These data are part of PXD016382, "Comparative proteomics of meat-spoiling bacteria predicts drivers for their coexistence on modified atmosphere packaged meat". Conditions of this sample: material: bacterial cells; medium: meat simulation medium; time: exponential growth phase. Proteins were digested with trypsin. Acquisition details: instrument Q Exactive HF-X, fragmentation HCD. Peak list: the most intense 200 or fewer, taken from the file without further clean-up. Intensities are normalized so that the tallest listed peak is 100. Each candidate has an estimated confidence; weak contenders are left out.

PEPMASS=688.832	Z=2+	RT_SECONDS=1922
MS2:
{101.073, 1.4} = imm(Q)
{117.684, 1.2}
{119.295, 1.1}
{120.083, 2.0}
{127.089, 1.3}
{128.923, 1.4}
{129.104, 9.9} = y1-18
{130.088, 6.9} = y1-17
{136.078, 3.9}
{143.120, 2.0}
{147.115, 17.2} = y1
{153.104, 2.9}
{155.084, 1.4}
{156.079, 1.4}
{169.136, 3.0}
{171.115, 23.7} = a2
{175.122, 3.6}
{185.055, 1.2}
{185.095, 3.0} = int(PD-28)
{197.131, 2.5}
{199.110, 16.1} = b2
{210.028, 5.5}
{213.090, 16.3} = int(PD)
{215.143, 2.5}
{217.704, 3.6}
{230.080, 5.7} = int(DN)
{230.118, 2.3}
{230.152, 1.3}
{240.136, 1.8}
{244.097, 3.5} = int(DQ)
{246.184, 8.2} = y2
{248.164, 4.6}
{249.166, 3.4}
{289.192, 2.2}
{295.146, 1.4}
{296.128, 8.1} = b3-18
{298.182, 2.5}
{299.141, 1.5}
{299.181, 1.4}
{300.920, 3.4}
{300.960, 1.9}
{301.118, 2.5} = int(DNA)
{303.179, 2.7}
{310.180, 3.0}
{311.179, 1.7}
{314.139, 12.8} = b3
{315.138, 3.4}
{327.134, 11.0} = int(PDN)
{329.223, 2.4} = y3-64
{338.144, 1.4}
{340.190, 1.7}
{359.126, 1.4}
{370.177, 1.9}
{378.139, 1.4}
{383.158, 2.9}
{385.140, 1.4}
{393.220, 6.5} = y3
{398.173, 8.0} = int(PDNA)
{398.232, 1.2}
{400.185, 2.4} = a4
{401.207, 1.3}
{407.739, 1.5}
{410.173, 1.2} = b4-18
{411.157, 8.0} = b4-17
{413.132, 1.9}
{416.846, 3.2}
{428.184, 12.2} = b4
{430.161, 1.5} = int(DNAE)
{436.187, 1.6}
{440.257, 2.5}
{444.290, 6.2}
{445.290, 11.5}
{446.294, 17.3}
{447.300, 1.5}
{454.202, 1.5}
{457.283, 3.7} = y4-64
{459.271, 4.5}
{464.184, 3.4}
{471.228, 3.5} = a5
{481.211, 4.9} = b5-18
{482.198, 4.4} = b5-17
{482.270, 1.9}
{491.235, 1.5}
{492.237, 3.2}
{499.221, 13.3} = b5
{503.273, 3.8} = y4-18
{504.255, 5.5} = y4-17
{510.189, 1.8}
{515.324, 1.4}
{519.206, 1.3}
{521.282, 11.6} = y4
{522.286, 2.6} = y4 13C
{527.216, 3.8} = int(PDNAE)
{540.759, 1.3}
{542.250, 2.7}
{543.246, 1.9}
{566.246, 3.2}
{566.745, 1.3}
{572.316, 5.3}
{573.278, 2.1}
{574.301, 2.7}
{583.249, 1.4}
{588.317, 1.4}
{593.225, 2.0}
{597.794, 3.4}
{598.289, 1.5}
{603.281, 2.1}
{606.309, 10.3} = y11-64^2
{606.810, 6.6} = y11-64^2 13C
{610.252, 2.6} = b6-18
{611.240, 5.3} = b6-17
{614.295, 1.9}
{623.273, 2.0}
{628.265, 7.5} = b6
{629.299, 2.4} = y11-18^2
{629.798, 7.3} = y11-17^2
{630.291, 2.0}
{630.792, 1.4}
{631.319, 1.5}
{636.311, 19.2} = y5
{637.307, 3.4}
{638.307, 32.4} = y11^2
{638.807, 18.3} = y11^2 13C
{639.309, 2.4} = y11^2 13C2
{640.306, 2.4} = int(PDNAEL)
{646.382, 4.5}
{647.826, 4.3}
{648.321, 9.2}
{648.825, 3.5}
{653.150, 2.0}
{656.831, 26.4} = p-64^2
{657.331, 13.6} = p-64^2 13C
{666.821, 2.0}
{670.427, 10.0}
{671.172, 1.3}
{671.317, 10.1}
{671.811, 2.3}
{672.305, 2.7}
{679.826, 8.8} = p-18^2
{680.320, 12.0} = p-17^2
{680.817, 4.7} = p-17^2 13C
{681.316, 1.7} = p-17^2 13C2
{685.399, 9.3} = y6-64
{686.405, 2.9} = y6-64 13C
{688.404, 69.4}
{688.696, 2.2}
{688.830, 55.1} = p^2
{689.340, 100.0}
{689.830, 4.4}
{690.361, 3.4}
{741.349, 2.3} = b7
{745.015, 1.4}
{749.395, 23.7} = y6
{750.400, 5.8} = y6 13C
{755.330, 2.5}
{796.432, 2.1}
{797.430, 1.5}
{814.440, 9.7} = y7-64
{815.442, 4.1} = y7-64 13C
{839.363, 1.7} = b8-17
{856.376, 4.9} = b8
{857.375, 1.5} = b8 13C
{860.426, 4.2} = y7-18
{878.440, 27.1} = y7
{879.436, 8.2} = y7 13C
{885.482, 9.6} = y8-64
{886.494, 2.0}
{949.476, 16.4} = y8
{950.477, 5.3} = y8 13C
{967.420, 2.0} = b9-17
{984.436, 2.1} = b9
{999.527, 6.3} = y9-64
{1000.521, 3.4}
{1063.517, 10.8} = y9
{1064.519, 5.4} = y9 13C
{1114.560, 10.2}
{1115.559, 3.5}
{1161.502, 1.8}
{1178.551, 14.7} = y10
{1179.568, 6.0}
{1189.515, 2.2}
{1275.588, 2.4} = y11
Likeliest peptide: TPDNAELDQM[Oxidation]VK - near certain, 99%
Elemental formula: C56H93N15O23S | Matched intensity: 58%